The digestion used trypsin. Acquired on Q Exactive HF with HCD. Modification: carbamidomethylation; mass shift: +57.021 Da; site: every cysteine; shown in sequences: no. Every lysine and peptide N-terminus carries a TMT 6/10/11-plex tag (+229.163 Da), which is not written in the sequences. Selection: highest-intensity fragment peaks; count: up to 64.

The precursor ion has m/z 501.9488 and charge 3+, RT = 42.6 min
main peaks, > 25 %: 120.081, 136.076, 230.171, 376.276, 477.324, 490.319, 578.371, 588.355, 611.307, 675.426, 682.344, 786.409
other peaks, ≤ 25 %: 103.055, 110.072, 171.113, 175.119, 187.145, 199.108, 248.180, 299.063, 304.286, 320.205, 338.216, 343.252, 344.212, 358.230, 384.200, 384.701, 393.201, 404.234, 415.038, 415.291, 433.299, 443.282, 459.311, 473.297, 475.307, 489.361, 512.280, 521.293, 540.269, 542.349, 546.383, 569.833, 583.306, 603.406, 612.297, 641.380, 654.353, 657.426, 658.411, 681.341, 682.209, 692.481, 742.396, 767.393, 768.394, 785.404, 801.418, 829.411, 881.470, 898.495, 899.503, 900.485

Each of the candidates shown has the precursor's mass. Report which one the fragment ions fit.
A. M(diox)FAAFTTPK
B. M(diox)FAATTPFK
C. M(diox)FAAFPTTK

Answer: C
Ion matches (b and y): 8 for A, 5 for B and 10 for C.

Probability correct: 0.90
Peak assignments: 120.081 -> imm F, 171.113 -> PT-CO internal, 199.108 -> PT internal, 230.171 -> tag ion, 338.216 -> y4²⁺, 376.276 -> y1, 393.201 -> b1, 459.311 -> y2-H2O, 477.324 -> y2, 512.280 -> a2, 540.269 -> b2, 578.371 -> y3, 583.306 -> a3, 611.307 -> b3, 654.353 -> a4, 675.426 -> y4, 682.344 -> b4, 801.418 -> a5, 829.411 -> b5